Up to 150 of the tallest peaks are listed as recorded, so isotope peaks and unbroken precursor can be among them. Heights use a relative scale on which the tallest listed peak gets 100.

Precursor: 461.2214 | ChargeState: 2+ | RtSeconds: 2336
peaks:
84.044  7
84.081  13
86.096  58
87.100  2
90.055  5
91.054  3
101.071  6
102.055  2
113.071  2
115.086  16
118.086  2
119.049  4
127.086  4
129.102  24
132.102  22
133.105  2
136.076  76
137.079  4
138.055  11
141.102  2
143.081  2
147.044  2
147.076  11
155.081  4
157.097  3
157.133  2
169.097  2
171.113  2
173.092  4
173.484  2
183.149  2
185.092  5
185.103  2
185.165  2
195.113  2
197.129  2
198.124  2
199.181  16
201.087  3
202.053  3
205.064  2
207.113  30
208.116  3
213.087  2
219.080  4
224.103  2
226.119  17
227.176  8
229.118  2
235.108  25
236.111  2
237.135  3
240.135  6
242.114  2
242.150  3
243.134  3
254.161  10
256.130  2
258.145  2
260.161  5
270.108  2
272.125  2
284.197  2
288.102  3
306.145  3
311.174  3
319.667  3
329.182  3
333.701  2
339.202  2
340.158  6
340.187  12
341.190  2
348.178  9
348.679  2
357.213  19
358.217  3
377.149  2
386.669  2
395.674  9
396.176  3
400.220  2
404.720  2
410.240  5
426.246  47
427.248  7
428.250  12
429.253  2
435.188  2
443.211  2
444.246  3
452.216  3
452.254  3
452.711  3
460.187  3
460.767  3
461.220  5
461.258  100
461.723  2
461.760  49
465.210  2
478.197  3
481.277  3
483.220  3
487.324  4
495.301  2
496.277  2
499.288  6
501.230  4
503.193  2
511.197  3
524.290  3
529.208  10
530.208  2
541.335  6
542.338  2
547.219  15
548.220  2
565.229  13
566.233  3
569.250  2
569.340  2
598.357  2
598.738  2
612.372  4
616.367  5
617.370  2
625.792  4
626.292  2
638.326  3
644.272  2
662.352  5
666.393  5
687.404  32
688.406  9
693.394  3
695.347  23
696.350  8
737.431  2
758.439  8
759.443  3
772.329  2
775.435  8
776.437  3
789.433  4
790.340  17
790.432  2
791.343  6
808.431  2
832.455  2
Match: AM[+15.9949]GTTSPQL (prob. 0.99)
Mods: oxidation on M2
Formula: C37H64N10O15S
Share of listed intensity explained: 22%
Protein: Cytospin-A (SPECC1L, Q69YQ0)
Residues: 968-976
Precursor neutral mass: 920.428 Da
Annotation:
immonium L/I 86.096
y1 132.102
y3 357.213
b8 790.340
b6-18 547.219
b6 565.229
y3-17 340.187
immonium Q-17 84.044
immonium Q 101.071
b8 13C 791.343
precursor^2 461.220
y2 260.161
b6-64 501.230
b2-64 155.081
b2 219.080
precursor-17^2 452.711
b6 13C 566.233
y2-18 242.150
y2-17 243.134
y4 444.246
b5 478.197
precursor-18^2 452.216
y3 13C 358.217
precursor^2 13C 461.723
b8-18 772.329
immonium L/I 13C 87.100
b4 377.149
y3-18 339.202
y1 13C 133.105
b6-18 13C 548.220
y3-17 13C 341.190
b7-18 644.272

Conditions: Sample source (organism): Homo sapiens. Conditions of this sample: run type: fraction series; strain: SK-N-MC expressing HLA-A*02:01; material: cells; health: Ewing sarcoma; treatment: interferon gamma; dose: 100 IU/mL; time: 24 h; extract: HLA class I peptides (bb7.2 immunoprecipitation); fraction: 3. Measurement was carried out with no protease digestion. Acquired on Orbitrap Fusion with HCD.